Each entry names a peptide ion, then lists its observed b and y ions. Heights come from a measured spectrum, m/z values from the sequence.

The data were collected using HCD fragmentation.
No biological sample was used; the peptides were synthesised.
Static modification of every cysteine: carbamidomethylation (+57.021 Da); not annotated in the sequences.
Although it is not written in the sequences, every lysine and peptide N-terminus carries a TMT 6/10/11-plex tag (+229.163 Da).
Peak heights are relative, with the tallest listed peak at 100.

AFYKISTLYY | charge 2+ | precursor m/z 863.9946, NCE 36
	182.081,2 y1
	301.207,23 b1
	345.145,10 y2
	448.276,16 b2
	541.344,19 b5²⁺
	584.860,49 b6²⁺
	611.339,15 b3
	635.384,100 b7²⁺
	691.926,69 b8²⁺
	773.458,24 b9²⁺
	968.597,14 b4
	1081.681,5 b5
	1116.650,9 y7
	1168.713,7 b6
	1269.761,6 b7
	1279.714,5 y8
	1426.782,7 y9

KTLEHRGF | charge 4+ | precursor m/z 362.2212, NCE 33
	166.086,7 y1
	223.108,3 y2
	258.638,16 y4²⁺
	294.218,40 b1²⁺
	344.742,100 b2²⁺
	356.559,4 b5³⁺
	379.209,27 y3
	401.284,56 b3²⁺
	408.592,6 b6³⁺
	427.599,8 b7³⁺
	465.805,39 b4²⁺
	516.268,46 y4
	534.334,5 b5²⁺
	587.428,2 b1
	645.310,17 y5
	758.394,2 y6

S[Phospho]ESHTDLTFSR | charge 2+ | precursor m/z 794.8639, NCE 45
	175.119,72 y1
	262.151,17 y2
	397.169,8 b1
	409.219,17 y3
	483.692,14 b6²⁺
	510.267,16 y4
	532.262,3 y9²⁺
	623.351,100 y5
	738.378,15 y6
	839.426,12 y7
	976.485,6 y8
	1063.517,8 y9
	1192.559,4 y10

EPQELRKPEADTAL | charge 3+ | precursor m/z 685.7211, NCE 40
	132.102,22 y1
	203.139,13 y2
	359.213,100 b1
	456.266,6 b2
	491.780,13 b6²⁺
	584.324,38 b3
	615.356,13 y9²⁺
	671.898,32 y10²⁺
	713.367,54 b4
	716.346,5 y7
	736.420,3 y11²⁺
	800.449,6 y12²⁺
	826.451,14 b5
	848.975,52 y13²⁺
	876.488,22 b11²⁺
	927.012,5 b12²⁺
	982.552,10 b6
	1073.604,5 y8

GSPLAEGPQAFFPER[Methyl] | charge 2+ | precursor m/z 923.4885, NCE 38
	189.135,80 y1
	287.192,47 b1
	318.177,2 y2
	374.224,100 b2
	415.230,34 y3
	471.276,7 b3
	562.298,14 y4
	584.361,56 b4
	655.398,59 b5
	709.367,10 y5
	736.880,1 y13²⁺
	780.404,11 y6
	784.440,66 b6
	841.462,47 b7
	908.462,4 y7
	1005.515,13 y8
	1062.537,45 y9
	1066.573,13 b9
	1137.610,13 b10
	1191.579,16 y10
	1262.616,16 y11
	1284.679,13 b11
	1375.700,5 y12
	1431.747,6 b12
	1472.753,18 y13
	1559.785,4 y14
	1657.842,2 b14

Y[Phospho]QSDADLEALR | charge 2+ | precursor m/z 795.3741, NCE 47
	175.119,100 y1
	288.203,12 y2
	359.240,42 y3
	473.200,31 b1
	488.283,7 y4
	601.258,17 b2
	601.367,52 y5
	688.290,4 b3
	716.394,3 y6
	787.431,14 y7
	803.317,27 b4
	874.355,7 b5
	902.458,2 y8
	989.381,39 b6
	1102.466,3 b7
	1231.508,1 b8

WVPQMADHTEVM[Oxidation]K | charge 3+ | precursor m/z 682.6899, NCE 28
	376.276,60 y1
	416.250,20 b1
	495.268,40 y6²⁺
	515.318,100 b2
	523.311,20 y2
	597.800,40 b8²⁺
	622.380,20 y3
	648.324,60 b9²⁺
	712.845,60 b10²⁺
	740.429,20 b4
	751.422,40 y4
	762.379,40 b11²⁺
	766.376,40 y11²⁺
	852.470,40 y5
	1057.534,40 b7

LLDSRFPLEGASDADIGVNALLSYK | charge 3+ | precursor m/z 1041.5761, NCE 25
	539.339,25 y2
	571.365,75 b3
	626.371,50 y3
	650.877,25 b9²⁺
	739.455,50 y4
	815.936,75 b13²⁺
	852.539,25 y5
	908.968,100 b15²⁺
	965.510,50 b16²⁺
	1037.619,25 y7
	1100.576,25 b19²⁺
	1136.095,25 b20²⁺
	1192.637,50 b21²⁺
	1249.179,25 b22²⁺
	1276.682,50 y22²⁺
	1306.793,50 y10

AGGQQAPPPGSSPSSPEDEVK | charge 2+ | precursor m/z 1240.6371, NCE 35
	301.207,5 b1
	358.229,2 b2
	376.276,18 y1
	415.250,5 b3
	475.344,9 y2
	543.309,16 b4
	604.387,20 y3
	671.367,60 b5
	719.414,7 y4
	742.405,100 b6
	772.886,4 y13²⁺
	821.412,24 y14²⁺
	839.457,16 b7
	869.938,28 y15²⁺
	936.510,1 b8
	945.509,21 y6
	1032.541,6 y7
	1033.563,2 b9
	1090.584,2 b10
	1119.573,3 y8
	1177.616,4 b11
	1216.626,23 y9
	1264.648,6 b12
	1303.658,8 y10
	1390.690,4 y11
	1447.711,7 y12
	1448.733,3 b14
	1535.765,3 b15
	1544.764,20 y13
	1641.817,23 y14
	1738.870,43 y15
	1809.907,3 y16
	1876.887,2 b18

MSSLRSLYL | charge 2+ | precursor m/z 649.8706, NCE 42
	132.102,12 y1
	295.165,53 y2
	361.211,50 b1
	402.734,82 b5²⁺
	446.250,29 b6²⁺
	448.243,30 b2
	502.792,17 b7²⁺
	535.275,100 b3
	584.323,17 b8²⁺
	648.359,54 b4
	651.382,8 y5
	764.466,6 y6
	851.499,7 y7
	938.531,38 y8

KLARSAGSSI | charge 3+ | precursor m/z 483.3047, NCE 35
	132.102,87 y1
	219.134,98 y2
	294.218,33 b1²⁺
	306.166,7 y3
	350.760,19 b2²⁺
	386.278,13 b3²⁺
	464.329,9 b4²⁺
	543.363,7 b6²⁺
	571.874,31 b7²⁺
	615.390,94 b8²⁺
	658.906,100 b9²⁺
	677.358,6 y7
	748.395,17 y8
	861.479,20 y9